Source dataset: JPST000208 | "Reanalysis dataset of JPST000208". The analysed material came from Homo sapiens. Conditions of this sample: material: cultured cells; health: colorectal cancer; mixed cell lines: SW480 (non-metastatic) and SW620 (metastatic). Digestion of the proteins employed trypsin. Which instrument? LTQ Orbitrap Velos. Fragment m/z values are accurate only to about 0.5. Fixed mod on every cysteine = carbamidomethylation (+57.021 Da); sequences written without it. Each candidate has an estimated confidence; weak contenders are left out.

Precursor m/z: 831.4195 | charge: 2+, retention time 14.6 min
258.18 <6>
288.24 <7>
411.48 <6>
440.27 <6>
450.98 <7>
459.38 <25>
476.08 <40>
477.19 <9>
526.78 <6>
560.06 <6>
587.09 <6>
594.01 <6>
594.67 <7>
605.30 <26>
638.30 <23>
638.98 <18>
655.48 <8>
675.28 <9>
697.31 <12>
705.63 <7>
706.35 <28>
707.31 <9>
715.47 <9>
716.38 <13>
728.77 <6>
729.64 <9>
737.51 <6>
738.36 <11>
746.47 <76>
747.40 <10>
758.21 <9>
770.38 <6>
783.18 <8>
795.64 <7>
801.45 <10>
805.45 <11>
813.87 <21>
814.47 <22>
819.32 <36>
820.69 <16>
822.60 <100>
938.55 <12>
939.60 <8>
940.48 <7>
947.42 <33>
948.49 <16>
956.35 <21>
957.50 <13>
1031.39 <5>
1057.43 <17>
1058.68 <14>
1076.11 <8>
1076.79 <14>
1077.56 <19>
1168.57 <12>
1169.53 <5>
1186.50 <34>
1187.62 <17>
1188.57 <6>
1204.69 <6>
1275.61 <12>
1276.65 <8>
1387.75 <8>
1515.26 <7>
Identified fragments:
y4	476.08
y5 +E	605.30
y6 +T	706.35
y7 +L	819.32
y8 +K	947.42
y10 +QE	1204.69
y11 +A	1275.61
y11(2+)	638.30
y13(2+) +SE	746.47
b7	715.47
b9 +KL	956.35
b10 +T	1057.43
b11 +E	1186.50
b13 +SN	1387.75
y5-18	587.09
y13-18(2+)	737.51
b5-18	440.27
b7-18	697.31
b9-18	938.55
b11-18	1168.57
precursor-18(2+)	822.60
y4 isotope	477.19
y6 isotope	707.31
b9-18 isotope	939.60
y8 isotope	948.49
b9 isotope	957.50
b11 isotope	1187.62
y11 isotope	1276.65
Top hit: AVSEAQEKLTESNQK - 99%
Modifications: none
Molecular formula: C68H116N20O28
Precursor error: -1.4 ppm
Bond coverage: 9 of 14
Protein match: Serine/threonine-protein kinase N1 (PKN1, Q16512)
Position in protein: 249-263
Organism: Homo sapiens
Neutral mass: 1660.824 Da
Residues whose order the peaks leave open: A1-V2, S3-E4, Q6-E7, S12-N13, Q14-K15